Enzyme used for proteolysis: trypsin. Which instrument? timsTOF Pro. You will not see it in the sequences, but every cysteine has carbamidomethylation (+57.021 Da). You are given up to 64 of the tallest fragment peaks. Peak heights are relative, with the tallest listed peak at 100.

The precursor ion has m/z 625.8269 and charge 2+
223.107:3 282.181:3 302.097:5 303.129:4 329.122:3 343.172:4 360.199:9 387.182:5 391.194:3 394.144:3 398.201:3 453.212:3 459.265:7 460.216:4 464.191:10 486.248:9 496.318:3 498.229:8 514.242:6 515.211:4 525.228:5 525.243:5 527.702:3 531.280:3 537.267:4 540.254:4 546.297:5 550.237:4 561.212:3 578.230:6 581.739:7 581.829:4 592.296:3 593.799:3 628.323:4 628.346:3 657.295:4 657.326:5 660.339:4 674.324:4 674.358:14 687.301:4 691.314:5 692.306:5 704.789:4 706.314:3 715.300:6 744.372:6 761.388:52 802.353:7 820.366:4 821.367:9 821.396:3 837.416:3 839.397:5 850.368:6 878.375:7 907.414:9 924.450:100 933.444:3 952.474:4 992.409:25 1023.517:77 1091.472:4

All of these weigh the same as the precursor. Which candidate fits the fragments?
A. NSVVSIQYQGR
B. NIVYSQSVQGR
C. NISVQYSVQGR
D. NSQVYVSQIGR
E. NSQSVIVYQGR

Best fit: B

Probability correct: 99%
Ions assigned:
303.129,internal-SQS
343.172,y3-NH3
360.199,y3
459.265,y4
546.297,y5
657.326,y6-NH3
674.358,y6
761.388,y7
924.450,y8
1023.517,y9